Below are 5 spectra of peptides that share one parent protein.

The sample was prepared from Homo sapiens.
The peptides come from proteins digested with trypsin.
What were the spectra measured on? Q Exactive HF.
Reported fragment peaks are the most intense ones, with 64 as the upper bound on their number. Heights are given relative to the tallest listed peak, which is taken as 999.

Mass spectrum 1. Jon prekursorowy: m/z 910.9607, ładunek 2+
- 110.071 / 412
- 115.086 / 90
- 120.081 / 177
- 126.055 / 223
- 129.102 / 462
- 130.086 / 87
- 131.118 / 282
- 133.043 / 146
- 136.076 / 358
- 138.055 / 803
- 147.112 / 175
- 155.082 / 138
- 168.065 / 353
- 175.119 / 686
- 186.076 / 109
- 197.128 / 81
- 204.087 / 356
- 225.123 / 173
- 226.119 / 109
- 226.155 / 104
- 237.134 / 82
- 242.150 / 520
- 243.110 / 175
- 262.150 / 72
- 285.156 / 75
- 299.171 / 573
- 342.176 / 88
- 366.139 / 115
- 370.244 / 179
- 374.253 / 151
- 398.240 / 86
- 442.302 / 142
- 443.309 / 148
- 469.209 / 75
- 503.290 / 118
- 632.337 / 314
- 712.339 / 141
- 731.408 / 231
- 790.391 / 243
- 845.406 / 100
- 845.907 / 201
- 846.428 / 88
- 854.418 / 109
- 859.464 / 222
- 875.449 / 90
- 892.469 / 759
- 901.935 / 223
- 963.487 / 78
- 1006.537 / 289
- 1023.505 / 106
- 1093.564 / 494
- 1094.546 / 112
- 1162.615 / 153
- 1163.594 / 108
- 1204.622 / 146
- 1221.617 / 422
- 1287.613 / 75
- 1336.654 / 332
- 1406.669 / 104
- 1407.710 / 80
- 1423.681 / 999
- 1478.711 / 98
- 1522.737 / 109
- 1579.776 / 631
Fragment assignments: 120.081 imm(F); 175.119 y1; 225.123 b2-NH3; 242.150 b2; 285.156 int QGV; 299.171 b3; 370.244 a4; 374.253 y3; 398.240 b4; 503.290 y4; 632.337 y5; 712.339 y12 2+; 731.408 y6; 790.391 y14 2+; 845.406 y15-H2O 2+; 845.907 y15-NH3 2+; 854.418 y15 2+; 859.464 y7; 1006.537 y8; 1093.564 y9; 1221.617 y10; 1336.654 y11; 1406.669 y12-NH3; 1423.681 y12; 1522.737 y13; 1579.776 y14
Putative IDs: {"LQGVSDQSFQVEEAKR": 0.99}

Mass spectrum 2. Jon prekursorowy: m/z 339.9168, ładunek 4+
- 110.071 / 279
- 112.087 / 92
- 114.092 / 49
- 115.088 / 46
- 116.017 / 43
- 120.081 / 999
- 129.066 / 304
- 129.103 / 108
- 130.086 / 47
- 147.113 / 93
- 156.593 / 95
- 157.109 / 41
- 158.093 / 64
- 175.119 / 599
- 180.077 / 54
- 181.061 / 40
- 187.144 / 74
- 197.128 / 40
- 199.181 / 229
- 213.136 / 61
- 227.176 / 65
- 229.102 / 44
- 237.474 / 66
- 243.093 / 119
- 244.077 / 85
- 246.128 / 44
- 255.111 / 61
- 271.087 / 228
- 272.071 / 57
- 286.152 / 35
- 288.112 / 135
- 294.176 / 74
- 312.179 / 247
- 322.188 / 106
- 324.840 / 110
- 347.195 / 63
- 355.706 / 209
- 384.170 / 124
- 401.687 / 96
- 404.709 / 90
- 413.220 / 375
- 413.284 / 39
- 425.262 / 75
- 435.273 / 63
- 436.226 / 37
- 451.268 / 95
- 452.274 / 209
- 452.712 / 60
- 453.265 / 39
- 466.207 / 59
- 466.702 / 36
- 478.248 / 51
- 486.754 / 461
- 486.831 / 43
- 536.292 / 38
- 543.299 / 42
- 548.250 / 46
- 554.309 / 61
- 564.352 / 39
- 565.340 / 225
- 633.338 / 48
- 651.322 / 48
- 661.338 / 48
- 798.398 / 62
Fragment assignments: 110.071 imm(H); 112.087 imm(R-NH3); 120.081 imm(F); 156.593 y2 2+; 157.109 y1-H2O; 158.093 y1-NH3; 175.119 y1; 213.136 y3 2+; 237.474 y5 3+; 244.077 a2; 272.071 b2; 286.152 int RE; 312.179 y2; 324.840 y7 3+; 347.195 y5-NH3 2+; 355.706 y5 2+; 404.709 y6-NH3 2+; 413.220 y6 2+; 425.262 y3; 466.702 b7 2+; 478.248 y7-NH3 2+; 486.754 y7 2+; 536.292 y4-H2O; 543.299 y8 2+; 548.250 int FDRE; 554.309 y4
Putative IDs: {"(pyro)-QC(cam)IFDRELHR": 0.99}

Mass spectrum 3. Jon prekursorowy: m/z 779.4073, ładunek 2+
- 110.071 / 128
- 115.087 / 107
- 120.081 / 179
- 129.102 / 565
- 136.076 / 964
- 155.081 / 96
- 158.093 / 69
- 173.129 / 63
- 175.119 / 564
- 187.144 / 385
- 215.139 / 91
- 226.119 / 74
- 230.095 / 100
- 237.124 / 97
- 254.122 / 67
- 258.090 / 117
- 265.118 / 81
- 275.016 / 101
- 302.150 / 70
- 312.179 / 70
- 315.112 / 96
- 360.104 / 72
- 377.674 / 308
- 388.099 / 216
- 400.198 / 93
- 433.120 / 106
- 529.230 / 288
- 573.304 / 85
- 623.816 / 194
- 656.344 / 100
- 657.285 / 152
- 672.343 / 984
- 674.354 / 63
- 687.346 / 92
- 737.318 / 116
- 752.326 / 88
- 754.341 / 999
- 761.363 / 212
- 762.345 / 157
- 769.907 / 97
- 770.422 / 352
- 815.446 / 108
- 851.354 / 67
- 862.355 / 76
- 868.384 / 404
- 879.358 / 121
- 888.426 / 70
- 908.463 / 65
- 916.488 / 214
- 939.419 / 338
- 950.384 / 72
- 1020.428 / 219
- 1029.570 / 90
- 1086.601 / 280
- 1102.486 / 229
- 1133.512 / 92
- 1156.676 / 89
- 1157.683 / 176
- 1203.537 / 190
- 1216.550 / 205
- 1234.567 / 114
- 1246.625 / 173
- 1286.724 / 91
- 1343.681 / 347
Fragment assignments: 120.081 imm(F); 136.076 imm(Y); 158.093 y1-NH3; 175.119 y1; 187.144 a2; 215.139 b2; 315.112 int PC(cam)G; 623.816 y10 2+; 672.343 y11 2+; 687.346 y5; 815.446 y6; 916.488 y7; 1029.570 y8; 1086.601 y9; 1246.625 y10; 1343.681 y11
Putative IDs: {"TLPC(cam)GLTKTYTFR": 0.99}

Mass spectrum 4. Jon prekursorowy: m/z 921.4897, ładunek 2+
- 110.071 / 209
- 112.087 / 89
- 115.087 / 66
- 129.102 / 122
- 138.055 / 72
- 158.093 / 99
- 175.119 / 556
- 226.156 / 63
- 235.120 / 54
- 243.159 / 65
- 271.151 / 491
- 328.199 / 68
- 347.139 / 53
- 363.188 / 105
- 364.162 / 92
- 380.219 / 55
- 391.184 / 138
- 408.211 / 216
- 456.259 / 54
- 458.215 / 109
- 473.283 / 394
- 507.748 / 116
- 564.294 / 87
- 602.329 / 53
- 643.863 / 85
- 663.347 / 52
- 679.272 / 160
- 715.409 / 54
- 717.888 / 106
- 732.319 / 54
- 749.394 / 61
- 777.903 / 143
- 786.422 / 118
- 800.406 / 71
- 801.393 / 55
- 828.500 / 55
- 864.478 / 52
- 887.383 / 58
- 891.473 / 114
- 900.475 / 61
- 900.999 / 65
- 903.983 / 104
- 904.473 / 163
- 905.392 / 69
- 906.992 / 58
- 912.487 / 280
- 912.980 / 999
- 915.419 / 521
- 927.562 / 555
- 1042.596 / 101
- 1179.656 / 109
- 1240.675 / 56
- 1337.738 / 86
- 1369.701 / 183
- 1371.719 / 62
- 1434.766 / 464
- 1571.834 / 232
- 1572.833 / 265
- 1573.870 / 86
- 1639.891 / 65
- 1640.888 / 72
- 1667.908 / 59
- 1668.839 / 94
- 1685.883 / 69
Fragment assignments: 110.071 imm(H); 112.087 imm(R-NH3); 158.093 y1-NH3; 175.119 y1; 235.120 int HP; 243.159 a3; 271.151 b3; 328.199 y3-NH3; 380.219 a4; 391.184 b4-NH3; 408.211 b4; 456.259 y5-NH3; 458.215 b9 2+; 473.283 y5; 507.748 b10 2+; 564.294 b11 2+; 602.329 y6; 715.409 y7; 717.888 y14 2+; 749.394 b15 2+; 777.903 b16 2+; 786.422 y15 2+; 800.406 b8; 828.500 y8; 864.478 y16 2+; 912.487 p-H2O 2+; 912.980 p-NH3 2+; 915.419 b9; 927.562 y9; 1042.596 y10; 1179.656 y11; 1240.675 b12; 1337.738 y13; 1369.701 b13; 1434.766 y14; 1571.834 y15; 1572.833 y15 M+1
Putative IDs: {"GGRHPSAHDVILEGAGLR": 0.99}

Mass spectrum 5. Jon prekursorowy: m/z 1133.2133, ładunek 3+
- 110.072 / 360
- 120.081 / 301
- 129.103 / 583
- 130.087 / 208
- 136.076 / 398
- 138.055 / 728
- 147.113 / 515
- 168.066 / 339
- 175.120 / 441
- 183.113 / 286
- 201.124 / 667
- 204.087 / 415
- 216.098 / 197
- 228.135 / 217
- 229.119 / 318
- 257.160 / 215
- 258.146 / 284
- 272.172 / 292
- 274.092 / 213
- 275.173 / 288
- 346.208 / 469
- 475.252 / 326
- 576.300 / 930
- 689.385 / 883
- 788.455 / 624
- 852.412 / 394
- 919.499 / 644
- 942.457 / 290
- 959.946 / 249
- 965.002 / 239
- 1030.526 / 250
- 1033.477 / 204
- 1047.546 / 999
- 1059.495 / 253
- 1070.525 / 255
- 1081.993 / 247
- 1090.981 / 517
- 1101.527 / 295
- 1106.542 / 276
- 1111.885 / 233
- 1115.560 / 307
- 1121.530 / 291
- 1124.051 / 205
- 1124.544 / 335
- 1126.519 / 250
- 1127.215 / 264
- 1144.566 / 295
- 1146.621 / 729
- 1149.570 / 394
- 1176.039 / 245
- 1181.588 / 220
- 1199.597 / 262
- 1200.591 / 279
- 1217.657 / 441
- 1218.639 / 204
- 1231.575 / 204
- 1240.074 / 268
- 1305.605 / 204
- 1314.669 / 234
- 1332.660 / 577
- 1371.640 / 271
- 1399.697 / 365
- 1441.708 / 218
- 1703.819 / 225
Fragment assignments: 120.081 imm(F); 129.103 y1-H2O; 130.087 y1-NH3; 147.113 y1; 201.124 a2; 216.098 int TN; 228.135 int VQ; 229.119 b2; 257.160 y2-H2O; 258.146 y2-NH3; 275.173 y2; 346.208 y3; 475.252 y4; 576.300 y5; 689.385 y6; 788.455 y7; 852.412 b14 2+; 919.499 y8; 942.457 b8; 1030.526 y9-NH3; 1033.477 b17 2+; 1047.546 y9; 1081.993 b18-H2O 2+; 1090.981 b18 2+; 1111.885 p-CH4SO 3+; 1126.519 b19 2+; 1127.215 p-H2O 3+; 1146.621 y10; 1176.039 b20 2+; 1181.588 b10-H2O; 1199.597 b10; 1200.591 b10 M+1; 1217.657 y11; 1240.074 b21 2+; 1305.605 b22 2+; 1314.669 y12-H2O; 1441.708 b12; 1703.819 b14
Putative IDs: {"EVEGELERKELEFDTNM(ox)DAVQMVITEAQK": 0.99}

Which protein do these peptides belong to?
Laminin subunit gamma-2 (LAMC2, Q13753).

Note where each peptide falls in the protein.
QCIFDRELHR (36-45), GGRHPSAHDVILEGAGLR (278-295), TLPCGLTKTYTFR (306-318), LQGVSDQSFQVEEAKR (858-873), EVEGELERKELEFDTNMDAVQMVITEAQK (1055-1083).

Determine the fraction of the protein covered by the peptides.
covered=86; length=1193 residues; coverage=7%